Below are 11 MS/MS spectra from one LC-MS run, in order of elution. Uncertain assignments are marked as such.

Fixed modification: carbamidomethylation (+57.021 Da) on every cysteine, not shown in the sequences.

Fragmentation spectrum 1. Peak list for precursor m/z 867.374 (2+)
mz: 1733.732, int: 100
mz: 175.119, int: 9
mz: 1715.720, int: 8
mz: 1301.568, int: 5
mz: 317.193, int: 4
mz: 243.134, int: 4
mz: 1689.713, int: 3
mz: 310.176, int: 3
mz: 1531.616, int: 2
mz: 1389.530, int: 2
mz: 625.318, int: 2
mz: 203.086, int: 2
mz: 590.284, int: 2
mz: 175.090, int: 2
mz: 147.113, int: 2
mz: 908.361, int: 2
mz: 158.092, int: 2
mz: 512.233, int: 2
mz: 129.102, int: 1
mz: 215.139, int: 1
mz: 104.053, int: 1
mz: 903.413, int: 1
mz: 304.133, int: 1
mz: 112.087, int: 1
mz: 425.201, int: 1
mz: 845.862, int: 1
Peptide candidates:
- MATETGFAPSEGSEAAR + a sodium ion in place of a proton (+21.982 Da) (site open) | low
Peak identities: 104.053: Imm-M, 112.087: Imm-R-NH3, 158.092: y1-NH3, 175.090: a2, 175.119: y1, 203.086: b2, 304.133: b3, 317.193: y3, 590.284: y6, 903.413: y9, 1733.732: p

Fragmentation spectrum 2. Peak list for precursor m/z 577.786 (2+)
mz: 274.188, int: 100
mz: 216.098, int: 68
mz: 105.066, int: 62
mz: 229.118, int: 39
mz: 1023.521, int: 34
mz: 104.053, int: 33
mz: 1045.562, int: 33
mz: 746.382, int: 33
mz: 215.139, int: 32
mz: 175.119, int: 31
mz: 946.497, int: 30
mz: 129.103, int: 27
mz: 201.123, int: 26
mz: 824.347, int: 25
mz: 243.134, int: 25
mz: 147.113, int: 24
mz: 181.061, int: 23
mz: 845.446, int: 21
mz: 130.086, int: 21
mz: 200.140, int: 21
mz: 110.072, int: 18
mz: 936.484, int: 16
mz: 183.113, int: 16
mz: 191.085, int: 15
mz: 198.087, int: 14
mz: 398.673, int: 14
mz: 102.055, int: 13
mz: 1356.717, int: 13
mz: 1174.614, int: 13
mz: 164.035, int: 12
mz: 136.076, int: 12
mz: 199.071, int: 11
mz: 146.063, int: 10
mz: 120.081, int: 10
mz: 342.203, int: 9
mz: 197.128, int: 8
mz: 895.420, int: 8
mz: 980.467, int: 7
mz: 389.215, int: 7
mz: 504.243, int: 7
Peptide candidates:
- MSAEVFHALK plus a sodium ion in place of a proton (+21.982 Da), site not determined | low
Peak identities: 104.053: Imm-M, 110.072: Imm-H, 120.081: Imm-F, 129.103: y1-H2O, 130.086: y1-NH3, 147.113: y1, 191.085: a2, 824.347: b7, 936.484: y8, 1023.521: y9

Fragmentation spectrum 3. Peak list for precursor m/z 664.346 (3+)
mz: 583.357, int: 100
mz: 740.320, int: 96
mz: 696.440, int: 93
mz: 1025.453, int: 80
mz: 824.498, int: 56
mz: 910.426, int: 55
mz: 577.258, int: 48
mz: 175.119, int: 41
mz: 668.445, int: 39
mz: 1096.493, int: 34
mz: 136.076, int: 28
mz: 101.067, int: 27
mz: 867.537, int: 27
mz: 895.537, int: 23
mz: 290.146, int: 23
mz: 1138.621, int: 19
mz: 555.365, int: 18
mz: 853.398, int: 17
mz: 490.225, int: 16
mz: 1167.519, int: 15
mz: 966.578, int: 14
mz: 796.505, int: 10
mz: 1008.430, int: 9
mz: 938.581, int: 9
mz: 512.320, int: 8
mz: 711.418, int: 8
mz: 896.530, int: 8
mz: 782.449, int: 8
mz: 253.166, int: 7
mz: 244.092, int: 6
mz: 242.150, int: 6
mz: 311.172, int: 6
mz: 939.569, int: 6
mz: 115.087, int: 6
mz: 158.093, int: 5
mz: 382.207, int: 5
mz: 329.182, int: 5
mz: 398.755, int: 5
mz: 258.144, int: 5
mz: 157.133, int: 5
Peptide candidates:
- LRELAIQAAN(deam)GIYSAEDR | very high
Peak identities: 136.076: Imm-Y, 158.093: y1-NH3, 175.119: y1, 242.150: int. IQ, 244.092: int. AN(deam)G, 253.166: b2-NH3, 290.146: y2, 382.207: b3-NH3, 490.225: y4, 512.320: b4, 555.365: a5, 577.258: y5, 583.357: b5, 668.445: a6, 696.440: b6, 740.320: y6, 796.505: a7, 824.498: b7, 853.398: y7, 867.537: a8, 895.537: b8, 910.426: y8, 938.581: a9, 966.578: b9, 1008.430: y9-NH3, 1025.453: y9, 1096.493: y10, 1138.621: b11, 1167.519: y11

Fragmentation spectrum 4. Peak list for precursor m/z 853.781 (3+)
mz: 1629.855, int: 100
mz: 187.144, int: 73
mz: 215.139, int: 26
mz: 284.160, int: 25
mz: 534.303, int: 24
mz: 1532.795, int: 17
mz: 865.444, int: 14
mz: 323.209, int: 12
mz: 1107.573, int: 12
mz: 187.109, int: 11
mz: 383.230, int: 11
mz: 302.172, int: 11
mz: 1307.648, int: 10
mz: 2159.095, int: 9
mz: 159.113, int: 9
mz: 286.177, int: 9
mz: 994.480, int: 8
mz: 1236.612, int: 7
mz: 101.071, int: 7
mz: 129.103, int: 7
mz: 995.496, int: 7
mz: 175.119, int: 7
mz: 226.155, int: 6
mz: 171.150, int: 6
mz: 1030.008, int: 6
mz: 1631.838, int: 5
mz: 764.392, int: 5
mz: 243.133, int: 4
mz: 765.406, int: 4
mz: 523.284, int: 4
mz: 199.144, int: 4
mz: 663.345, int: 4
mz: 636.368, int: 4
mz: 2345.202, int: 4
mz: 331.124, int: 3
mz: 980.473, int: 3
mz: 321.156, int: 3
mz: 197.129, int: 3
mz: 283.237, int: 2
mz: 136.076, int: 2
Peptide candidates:
- TLSVVVDNTPPKAEIETTEPVYR selected as M+1 | moderate
- TLSVVVDN(deam)TPPKAEIETTEPVYR | very low
The extra dalton could be deamidation or an isotope peak.
Peak identities under the best match: 136.076: Imm-Y, 159.113: int. SV-CO, 171.150: int. VV-CO, 175.119: y1, 187.109: int. SV, 187.144: a2, 197.129: b2-H2O, 199.144: int. VV, 215.139: b2, 226.155: int. PK, 243.133: int. EI, 284.160: b3-H2O, 286.177: int. SVV, 302.172: b3, 321.156: y2-NH3, 323.209: int. PPK, 331.124: int. DNT, 383.230: b4-H2O, 523.284: int. PPKAE, 534.303: y4, 636.368: int. PPKAEI, 663.345: y5, 764.392: y6, 865.444: y7, 980.473: y17++, 994.480: y8, 1030.008: y18++, 1107.573: y9, 1236.612: y10, 1307.648: y11, 1532.795: y13, 1629.855: y14

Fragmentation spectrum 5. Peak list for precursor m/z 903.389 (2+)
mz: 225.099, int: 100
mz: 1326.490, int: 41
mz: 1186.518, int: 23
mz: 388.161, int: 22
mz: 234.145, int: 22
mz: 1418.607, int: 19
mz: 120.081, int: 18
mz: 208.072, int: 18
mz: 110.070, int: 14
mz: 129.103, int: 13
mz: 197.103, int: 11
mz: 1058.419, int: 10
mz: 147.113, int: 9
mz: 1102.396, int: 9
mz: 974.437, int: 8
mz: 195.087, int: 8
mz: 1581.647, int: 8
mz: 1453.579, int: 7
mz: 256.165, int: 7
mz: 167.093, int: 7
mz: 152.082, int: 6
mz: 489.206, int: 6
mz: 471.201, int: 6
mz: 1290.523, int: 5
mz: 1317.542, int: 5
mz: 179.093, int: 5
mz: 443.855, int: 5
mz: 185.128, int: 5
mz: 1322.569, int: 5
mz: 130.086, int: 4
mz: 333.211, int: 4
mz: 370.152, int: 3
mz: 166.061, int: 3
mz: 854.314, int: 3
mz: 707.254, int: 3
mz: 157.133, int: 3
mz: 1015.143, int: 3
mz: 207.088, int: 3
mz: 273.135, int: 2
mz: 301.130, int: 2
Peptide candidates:
- SHYTMPDEVEDFVSK with a sodium ion in place of a proton (+21.982 Da) (unlocalised) | high
Peak identities: 110.070: Imm-H, 120.081: Imm-F, 129.103: y1-H2O, 130.086: y1-NH3, 147.113: y1, 197.103: a2, 207.088: b2-H2O, 225.099: b2, 234.145: y2, 273.135: int. HY-CO, 301.130: int. HY, 333.211: y3, 370.152: b3-H2O, 388.161: b3, 471.201: b4-H2O, 489.206: b4, 974.437: y8, 1186.518: y10, 1317.542: y11, 1326.490: b11, 1418.607: y12, 1581.647: y13

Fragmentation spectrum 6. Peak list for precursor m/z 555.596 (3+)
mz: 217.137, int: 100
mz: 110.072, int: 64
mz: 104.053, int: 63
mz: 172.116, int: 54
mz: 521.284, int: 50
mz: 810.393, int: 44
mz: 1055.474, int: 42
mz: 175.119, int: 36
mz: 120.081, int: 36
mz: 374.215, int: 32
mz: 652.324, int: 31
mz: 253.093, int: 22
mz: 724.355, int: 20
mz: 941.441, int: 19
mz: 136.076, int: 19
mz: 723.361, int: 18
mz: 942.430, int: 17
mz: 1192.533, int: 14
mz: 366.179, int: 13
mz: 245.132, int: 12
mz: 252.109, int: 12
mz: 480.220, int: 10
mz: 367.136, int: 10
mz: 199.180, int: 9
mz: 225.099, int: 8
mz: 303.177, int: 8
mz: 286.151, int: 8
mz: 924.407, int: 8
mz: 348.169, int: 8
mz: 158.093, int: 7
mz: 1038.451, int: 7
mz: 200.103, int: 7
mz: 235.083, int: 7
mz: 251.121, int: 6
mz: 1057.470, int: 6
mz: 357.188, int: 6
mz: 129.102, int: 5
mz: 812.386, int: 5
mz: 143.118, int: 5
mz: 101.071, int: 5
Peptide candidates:
- MIIN(deam)HNMSAMFAQR | high
Peak identities: 101.071: Imm-Q, 104.053: Imm-M, 110.072: Imm-H, 120.081: Imm-F, 158.093: y1-NH3, 175.119: y1, 200.103: int. AQ, 217.137: a2, 225.099: int. N(deam)H-CO, 245.132: b2, 252.109: int. HN, 253.093: int. N(deam)H, 286.151: y2-NH3, 303.177: y2, 357.188: y3-NH3, 366.179: int. IN(deam)H, 367.136: int. N(deam)HN, 374.215: y3, 480.220: int. IN(deam)HN, 521.284: y4, 652.324: y5, 723.361: y6, 810.393: y7, 924.407: b8-H2O, 941.441: y8, 1038.451: y9-NH3, 1055.474: y9, 1192.533: y10

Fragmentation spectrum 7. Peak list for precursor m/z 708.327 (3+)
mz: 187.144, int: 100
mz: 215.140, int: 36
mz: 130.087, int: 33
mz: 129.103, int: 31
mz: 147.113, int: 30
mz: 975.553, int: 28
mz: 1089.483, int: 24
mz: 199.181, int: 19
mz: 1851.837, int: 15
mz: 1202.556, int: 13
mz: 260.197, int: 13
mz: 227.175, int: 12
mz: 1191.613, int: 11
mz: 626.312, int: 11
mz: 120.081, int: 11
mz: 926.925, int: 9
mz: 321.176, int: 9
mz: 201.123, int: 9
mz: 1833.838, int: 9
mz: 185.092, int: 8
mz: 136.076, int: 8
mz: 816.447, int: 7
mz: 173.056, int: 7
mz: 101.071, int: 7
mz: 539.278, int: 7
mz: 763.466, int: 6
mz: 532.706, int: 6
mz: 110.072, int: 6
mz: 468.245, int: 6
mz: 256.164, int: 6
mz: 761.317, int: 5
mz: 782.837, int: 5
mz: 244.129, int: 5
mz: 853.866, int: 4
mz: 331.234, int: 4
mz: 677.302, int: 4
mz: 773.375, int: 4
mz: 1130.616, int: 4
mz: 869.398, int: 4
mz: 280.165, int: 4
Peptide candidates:
- DGVPSIMNPDDKGGLEEALK, carrying a calcium ion in place of two protons (+37.947 Da) at an undetermined site | low
Peak identities: 129.103: y1-H2O, 130.087: y1-NH3, 147.113: y1, 173.056: b2, 244.129: a3, 260.197: y2, 331.234: y3, 816.447: y8, 1833.838: y17-H2O, 1851.837: y17

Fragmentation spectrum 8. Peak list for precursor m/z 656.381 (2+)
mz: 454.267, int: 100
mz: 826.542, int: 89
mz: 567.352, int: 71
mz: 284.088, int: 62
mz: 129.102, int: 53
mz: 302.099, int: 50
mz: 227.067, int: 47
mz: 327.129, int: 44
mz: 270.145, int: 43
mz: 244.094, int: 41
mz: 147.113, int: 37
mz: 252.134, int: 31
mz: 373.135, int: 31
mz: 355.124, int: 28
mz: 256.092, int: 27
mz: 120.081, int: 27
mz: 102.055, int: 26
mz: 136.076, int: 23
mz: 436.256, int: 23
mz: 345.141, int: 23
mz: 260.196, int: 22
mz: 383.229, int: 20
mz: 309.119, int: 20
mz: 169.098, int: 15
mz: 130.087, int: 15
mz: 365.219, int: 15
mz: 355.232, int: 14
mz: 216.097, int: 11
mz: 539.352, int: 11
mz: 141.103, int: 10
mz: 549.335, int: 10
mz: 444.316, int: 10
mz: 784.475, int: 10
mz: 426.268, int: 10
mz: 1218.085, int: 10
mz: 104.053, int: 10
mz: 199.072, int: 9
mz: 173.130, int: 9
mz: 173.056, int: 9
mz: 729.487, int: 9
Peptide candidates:
- EN(deam)GAIPATIAIIK | high
Peak identities: 102.055: a1, 129.102: y1-H2O, 130.087: y1-NH3, 147.113: y1, 227.067: b2-H2O, 244.094: int. N(deam)GA, 252.134: int. PAT-H2O, 260.196: y2, 270.145: int. PAT, 284.088: b3-H2O, 302.099: b3, 345.141: a4, 355.124: b4-H2O, 373.135: b4, 383.229: int. IPAT, 444.316: y4, 454.267: int. PATIA, 567.352: int. PATIAI, 729.487: y7, 826.542: y8

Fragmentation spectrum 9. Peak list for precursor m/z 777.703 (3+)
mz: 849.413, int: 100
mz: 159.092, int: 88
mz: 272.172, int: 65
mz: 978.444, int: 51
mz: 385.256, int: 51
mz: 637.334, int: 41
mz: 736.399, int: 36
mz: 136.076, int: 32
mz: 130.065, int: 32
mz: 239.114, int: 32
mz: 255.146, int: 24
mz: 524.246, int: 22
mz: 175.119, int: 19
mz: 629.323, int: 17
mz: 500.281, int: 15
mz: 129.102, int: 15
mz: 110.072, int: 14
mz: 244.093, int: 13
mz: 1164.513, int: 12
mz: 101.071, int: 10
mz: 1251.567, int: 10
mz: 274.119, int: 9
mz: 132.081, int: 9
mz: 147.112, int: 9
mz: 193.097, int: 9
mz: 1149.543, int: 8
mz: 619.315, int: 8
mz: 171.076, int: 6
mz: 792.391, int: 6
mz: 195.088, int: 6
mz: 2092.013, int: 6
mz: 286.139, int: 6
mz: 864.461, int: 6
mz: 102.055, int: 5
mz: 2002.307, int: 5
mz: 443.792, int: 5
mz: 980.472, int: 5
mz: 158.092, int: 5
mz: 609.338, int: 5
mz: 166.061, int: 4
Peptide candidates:
- THN(deam)GILVQDTSWEGYEDIPR | high
Peak identities: 101.071: Imm-Q, 102.055: Imm-E, 110.072: Imm-H, 136.076: Imm-Y, 158.092: y1-NH3, 159.092: Imm-W, 175.119: y1, 239.114: b2, 244.093: int. QD, 255.146: y2-NH3, 272.172: y2, 274.119: int. SW, 286.139: int. N(deam)GI, 385.256: y3, 500.281: y4, 524.246: b5, 609.338: a6, 619.315: b6-H2O, 629.323: y5, 637.334: b6, 736.399: b7, 792.391: y6, 849.413: y7, 864.461: b8, 978.444: y8, 980.472: y17-H2O++, 1149.543: b11-H2O, 1251.567: y10

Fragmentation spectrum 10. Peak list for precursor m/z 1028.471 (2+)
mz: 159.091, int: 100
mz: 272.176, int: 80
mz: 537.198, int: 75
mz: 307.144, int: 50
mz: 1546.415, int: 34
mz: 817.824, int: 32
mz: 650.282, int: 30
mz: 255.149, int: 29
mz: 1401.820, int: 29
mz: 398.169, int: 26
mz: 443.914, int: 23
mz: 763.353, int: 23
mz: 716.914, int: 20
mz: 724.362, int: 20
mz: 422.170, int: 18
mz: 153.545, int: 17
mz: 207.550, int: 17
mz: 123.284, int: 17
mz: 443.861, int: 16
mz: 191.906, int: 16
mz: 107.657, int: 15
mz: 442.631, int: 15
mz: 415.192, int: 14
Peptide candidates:
- WIDLSEGNYGASLLN(deam)DCK | high
Peak identities: 159.091: Imm-W, 272.176: a2, 307.144: y2, 422.170: y3, 537.198: y4, 650.282: y5

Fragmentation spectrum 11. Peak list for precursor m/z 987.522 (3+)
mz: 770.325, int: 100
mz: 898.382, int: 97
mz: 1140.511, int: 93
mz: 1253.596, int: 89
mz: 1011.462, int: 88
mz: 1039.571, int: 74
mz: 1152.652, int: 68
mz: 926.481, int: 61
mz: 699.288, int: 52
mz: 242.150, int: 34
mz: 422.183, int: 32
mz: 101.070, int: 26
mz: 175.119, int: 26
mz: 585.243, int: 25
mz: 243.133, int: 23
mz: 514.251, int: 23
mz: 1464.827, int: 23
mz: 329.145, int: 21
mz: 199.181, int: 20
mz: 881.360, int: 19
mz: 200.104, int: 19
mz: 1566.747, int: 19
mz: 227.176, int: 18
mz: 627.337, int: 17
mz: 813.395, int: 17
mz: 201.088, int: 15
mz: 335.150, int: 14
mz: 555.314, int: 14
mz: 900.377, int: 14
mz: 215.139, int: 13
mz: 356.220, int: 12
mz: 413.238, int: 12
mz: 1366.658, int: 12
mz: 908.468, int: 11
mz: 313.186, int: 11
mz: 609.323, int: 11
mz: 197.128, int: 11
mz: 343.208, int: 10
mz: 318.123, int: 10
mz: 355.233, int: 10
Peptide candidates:
- LGLDDLLDAILLQAEILELQANYSCR selected as M+1 | very high
Peak identities: 101.070: Imm-Q, 175.119: y1, 199.181: int. LL-CO, 200.104: int. QA, 201.088: int. AE, 215.139: int. EI-CO, 227.176: int. LL, 242.150: int. LQ, 243.133: int. EI, 313.186: int. LQA, 318.123: y2-NH3, 329.145: int. QAE, 335.150: y2, 355.233: int. LLQ, 356.220: int. EIL, 413.238: int. LLDA, 422.183: y3, 514.251: b5, 585.243: y4, 609.323: b6-H2O, 627.337: b6, 699.288: y5, 770.325: y6, 881.360: y7-NH3, 898.382: y7, 908.468: b9-H2O, 926.481: b9, 1011.462: y8, 1039.571: b10, 1140.511: y9, 1152.652: b11, 1253.596: y10, 1464.827: b14, 1566.747: y13

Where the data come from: The sample: material: cell pellet. Peptides were generated by digestion with trypsin. Mass spectrometer used: Q Exactive.